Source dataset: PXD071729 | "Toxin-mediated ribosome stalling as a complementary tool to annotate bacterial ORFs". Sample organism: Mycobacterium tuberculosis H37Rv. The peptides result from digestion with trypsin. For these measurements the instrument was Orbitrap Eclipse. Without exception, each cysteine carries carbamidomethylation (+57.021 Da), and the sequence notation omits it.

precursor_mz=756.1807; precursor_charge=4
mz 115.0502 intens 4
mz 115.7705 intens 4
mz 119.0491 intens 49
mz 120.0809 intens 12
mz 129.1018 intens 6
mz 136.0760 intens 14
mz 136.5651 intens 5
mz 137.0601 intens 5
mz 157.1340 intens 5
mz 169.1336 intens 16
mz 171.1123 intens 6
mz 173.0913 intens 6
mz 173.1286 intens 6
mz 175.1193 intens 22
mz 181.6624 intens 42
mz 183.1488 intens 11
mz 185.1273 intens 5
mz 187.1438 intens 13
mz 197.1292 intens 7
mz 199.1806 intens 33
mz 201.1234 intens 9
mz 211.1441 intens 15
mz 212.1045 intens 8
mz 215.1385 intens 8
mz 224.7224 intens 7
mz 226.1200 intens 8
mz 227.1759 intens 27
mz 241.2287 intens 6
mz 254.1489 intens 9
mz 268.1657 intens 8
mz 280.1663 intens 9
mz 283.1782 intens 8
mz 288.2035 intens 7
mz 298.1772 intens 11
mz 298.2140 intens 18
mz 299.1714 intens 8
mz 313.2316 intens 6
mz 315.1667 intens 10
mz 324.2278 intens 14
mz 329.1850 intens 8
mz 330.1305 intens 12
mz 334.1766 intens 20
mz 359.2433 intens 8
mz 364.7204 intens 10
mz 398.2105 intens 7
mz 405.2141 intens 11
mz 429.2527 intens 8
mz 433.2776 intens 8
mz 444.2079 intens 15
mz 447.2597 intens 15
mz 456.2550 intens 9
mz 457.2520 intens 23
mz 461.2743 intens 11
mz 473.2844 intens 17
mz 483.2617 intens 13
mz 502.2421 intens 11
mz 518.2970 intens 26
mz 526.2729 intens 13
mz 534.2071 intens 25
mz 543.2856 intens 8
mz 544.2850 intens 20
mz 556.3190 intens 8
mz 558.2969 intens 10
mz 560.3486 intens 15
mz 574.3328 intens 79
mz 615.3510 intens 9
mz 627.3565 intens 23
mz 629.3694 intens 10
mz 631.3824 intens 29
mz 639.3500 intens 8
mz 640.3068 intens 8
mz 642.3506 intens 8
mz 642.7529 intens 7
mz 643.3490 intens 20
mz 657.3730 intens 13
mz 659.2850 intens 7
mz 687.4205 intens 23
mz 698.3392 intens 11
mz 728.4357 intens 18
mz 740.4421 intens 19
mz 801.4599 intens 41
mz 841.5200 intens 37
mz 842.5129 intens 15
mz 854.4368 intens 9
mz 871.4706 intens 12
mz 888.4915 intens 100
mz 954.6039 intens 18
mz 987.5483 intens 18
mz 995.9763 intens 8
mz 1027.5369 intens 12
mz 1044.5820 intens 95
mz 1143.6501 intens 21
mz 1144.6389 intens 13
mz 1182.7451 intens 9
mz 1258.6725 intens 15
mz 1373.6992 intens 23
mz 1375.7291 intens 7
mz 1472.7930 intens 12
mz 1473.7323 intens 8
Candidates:
1. ILAYVAPILLGGPVTAVDDVGVSNITNALR	firm
Mods: none; Molecular formula: C137H229N35O41; Share of listed intensity explained: 61%; Backbone bonds with an ion: 20 of 29; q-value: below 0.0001; Source protein: Riboflavin biosynthesis protein RibD (ribD, P9WPH1); Position in protein: 290-319; Measured neutral mass: 3020.694 Da; Stretches of unproven order: L10-V17, G21-V22
Peak assignments: {"115.05": "int(GG)", "136.08": "imm Y", "157.13": "int(LA-CO)", "169.13": "int(PV-CO)", "171.11": "int(VA)", "173.09": "int(TA)", "173.13": "int(VT-CO)", "175.12": "y1", "183.15": "int(PI-CO)", "185.13": "int(LA)", "187.14": "int(IT-CO)", "197.13": "int(PV)", "199.18": "a2", "201.12": "int(VT)", "211.14": "int(PI)", "212.10": "int(GGP)", "215.14": "int(IT)", "227.18": "b2", "254.15": "int(GPV)", "268.17": "int(VAP)", "280.17": "int(PVT-H2O)", "288.20": "y2", "298.18": "int(PVT)", "298.21": "b3", "299.17": "int(NAL)", "315.17": "int(SNI)", "324.23": "int(PIL)", "329.19": "int(NIT)", "330.13": "int(VDD)", "334.18": "int(AYV)", "359.24": "y3", "405.21": "int(AYVA)", "447.26": "int(LAYV)", "456.26": "y4-NH3", "461.27": "b4", "473.28": "y4", "556.32": "y5-H2O", "560.35": "b5", "574.33": "y5", "631.38": "b6", "687.42": "y6", "728.44": "b7", "801.46": "y7", "841.52": "b8", "871.47": "y8-NH3", "888.49": "y8", "954.60": "b9", "1044.58": "y10", "1143.65": "y11", "1258.67": "y12", "1373.70": "y13"}